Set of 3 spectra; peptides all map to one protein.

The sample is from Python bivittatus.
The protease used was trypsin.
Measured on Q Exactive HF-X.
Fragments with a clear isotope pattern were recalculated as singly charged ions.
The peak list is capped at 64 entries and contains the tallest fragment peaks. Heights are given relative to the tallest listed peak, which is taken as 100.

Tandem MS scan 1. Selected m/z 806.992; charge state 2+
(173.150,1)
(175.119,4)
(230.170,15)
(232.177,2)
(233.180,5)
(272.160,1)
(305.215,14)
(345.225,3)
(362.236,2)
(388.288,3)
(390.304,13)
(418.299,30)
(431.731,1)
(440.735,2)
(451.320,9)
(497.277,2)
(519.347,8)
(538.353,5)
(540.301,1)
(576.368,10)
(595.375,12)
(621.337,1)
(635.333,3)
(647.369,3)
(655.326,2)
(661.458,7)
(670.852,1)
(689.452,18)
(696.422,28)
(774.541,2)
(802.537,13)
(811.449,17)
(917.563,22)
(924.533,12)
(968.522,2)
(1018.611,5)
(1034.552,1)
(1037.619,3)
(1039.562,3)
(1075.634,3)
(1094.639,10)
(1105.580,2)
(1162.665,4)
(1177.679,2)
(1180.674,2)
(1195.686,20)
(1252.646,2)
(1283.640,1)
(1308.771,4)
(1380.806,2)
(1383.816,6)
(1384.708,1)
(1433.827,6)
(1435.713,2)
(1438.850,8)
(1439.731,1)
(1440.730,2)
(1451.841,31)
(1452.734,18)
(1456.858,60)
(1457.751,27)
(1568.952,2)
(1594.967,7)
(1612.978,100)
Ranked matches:
  [+304.2071]-ITGLIDTGSK[+304.2071] (prob. 99%)
Fragment matches:
TGL internal: 272.160
whole tag: 305.215
a1: 390.304
b1: 418.299
y1: 451.320
b2: 519.347
y2: 538.353
b3: 576.368
y3: 595.375
a4: 661.458
b4: 689.452
y4: 696.422
a5: 774.541
b5: 802.537
y5: 811.449
b6: 917.563
y6: 924.533
b7: 1018.611
y7: 1037.619
b8: 1075.634
y8: 1094.639
b9: 1162.665
y9-H2O: 1177.679
y9: 1195.686
prec: 1612.978

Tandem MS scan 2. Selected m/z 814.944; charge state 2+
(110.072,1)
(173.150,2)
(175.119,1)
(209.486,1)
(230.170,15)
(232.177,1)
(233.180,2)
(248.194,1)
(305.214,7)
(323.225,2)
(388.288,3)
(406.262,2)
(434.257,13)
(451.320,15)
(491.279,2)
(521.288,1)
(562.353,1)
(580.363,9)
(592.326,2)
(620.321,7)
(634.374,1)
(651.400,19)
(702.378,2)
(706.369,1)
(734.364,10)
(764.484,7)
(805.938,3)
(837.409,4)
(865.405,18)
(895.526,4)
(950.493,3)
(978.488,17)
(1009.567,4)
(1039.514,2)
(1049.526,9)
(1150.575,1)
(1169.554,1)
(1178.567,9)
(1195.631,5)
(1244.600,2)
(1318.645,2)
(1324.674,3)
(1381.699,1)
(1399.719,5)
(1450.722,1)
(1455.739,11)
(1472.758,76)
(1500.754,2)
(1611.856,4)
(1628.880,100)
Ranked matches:
  [+304.2071]-EGENMIAEK[+304.2071] (prob. 99%)
Fragment matches:
whole tag: 305.214
a1: 406.262
b1: 434.257
y1: 451.320
b2: 491.279
y2-H2O: 562.353
y2: 580.363
a3: 592.326
b3: 620.321
y3-NH3: 634.374
y3: 651.400
a4: 706.369
b4: 734.364
y4: 764.484
prec-H2O²⁺: 805.938
a5: 837.409
b5: 865.405
y5: 895.526
a6: 950.493
b6: 978.488
y6: 1009.567
b7: 1049.526
a8: 1150.575
b8: 1178.567
y8: 1195.631
prec: 1628.880

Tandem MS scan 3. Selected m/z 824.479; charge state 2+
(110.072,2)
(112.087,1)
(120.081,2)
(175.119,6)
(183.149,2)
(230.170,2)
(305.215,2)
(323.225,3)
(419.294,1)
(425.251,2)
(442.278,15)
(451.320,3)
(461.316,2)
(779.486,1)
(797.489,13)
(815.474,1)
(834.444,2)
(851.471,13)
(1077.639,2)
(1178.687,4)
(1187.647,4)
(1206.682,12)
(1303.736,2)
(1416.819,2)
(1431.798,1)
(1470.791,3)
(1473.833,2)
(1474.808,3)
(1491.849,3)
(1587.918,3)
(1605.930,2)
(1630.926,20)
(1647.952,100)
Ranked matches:
  [+304.2071]-RFQDLLEPLGR (prob. 99%)
Fragment matches:
imm(R-NH3): 112.087
imm(F): 120.081
y1: 175.119
whole tag: 305.215
y4-NH3: 425.251
y4: 442.278
b1: 461.316
y7-H2O: 779.486
y7: 797.489
prec-H2O²⁺: 815.474
b4-NH3: 834.444
b4: 851.471
b6: 1077.639
a7: 1178.687
y10: 1187.647
b7: 1206.682
b8: 1303.736
b9: 1416.819
b10: 1473.833
prec: 1647.952

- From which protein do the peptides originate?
  Spectrin beta chain, erythrocytic-like (LOC103067093, A0A9F2WA83).